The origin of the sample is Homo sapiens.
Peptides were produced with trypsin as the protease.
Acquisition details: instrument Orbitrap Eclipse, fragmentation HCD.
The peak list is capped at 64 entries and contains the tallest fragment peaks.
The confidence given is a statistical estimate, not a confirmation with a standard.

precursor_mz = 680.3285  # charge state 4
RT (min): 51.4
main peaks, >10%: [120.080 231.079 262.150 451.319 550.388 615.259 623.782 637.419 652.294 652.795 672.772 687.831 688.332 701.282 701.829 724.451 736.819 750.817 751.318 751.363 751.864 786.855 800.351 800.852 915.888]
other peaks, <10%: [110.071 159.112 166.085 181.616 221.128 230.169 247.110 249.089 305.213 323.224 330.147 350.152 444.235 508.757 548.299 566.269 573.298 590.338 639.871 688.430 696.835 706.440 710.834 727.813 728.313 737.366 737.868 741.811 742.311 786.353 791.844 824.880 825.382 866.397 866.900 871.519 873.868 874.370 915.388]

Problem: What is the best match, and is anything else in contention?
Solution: [TMTpro]-AGDRNS[Phospho]EDDGVVM[Oxidation]TFSSVK[TMTpro] [almost certain, 99%]

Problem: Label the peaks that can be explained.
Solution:
ion	m/z
imm(F)	120.080
internal M[Oxidation]T-18	231.079
internal VM[Oxidation]	247.110
internal M[Oxidation]T	249.089
tag ion	305.213
b6-98^2	444.235
y1	451.319
b7-98^2	508.757
b3	548.299
y2	550.388
b8-98^2	566.269
b8^2	615.259
b9-98^2	623.782
y3	637.419
b10-98^2	652.294
b10-98^2 13C	652.795
b9^2	672.772
b10^2	701.282
b11-98^2	701.829
y4-18	706.440
y4	724.451
b11-18^2	741.811
b11-17^2	742.311
b11^2	750.817
b11^2 13C	751.318
b12-98^2	751.363
b12-98^2 13C	751.864
b12-17^2	791.844
b12^2	800.351
b12^2 13C	800.852
b13-98^2	824.880
b13-98^2 13C	825.382
y5	871.519
b13^2	873.868
b13^2 13C	874.370
b14-18^2	915.388
b14-18^2 13C	915.888

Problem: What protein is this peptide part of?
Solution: Protein AATF (AATF, Q9NY61), residues 198 to 216.

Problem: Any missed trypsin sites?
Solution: Yes: after R4 (1 in all).